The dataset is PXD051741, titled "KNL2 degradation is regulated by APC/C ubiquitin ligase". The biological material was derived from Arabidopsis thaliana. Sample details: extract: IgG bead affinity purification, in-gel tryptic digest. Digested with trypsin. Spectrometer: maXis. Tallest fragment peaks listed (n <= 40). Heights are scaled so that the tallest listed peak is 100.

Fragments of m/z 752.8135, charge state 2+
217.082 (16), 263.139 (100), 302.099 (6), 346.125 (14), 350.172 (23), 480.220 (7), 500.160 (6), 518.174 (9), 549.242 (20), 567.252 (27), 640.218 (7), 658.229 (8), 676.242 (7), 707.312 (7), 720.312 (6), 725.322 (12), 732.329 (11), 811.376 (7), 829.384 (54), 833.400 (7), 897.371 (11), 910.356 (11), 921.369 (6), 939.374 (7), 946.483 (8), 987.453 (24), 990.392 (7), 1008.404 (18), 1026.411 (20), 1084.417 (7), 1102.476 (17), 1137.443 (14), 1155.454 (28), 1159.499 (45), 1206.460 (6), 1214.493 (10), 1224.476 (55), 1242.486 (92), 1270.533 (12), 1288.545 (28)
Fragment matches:
y(2): 263.139
y(3): 350.172
y(7): 732.329
y(8): 829.384
y(10): 987.453
y(11): 1102.476
y(12): 1159.499
y(13): 1288.545
b(2): 217.082
b(3): 346.125
b(5): 518.174
b(7): 676.242
b(9): 910.356
b(11): 1084.417
b(12): 1155.454
b(13): 1242.486
y(8)-H2O: 811.376
y(13)-H2O: 1270.533
b(5)-H2O: 500.160
b(7)-H2O: 658.229
b(12)-H2O: 1137.443
b(13)-H2O: 1224.476
a(13): 1214.493
internal EGD: 302.099
internal PHSSA: 480.220
internal PHSSAS: 567.252
Candidate: SEEGDGTPHSSASPF
Estimated confidence: near certain, 99%
Competing matches: none found
Mods: none
Formula: C62H89N17O27
Calculated monoisotopic mass: 1503.6114 Da
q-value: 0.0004
Measured neutral mass: 1503.612 Da
Residues whose order the peaks leave open: S1-E2, G6-T7, P14-F15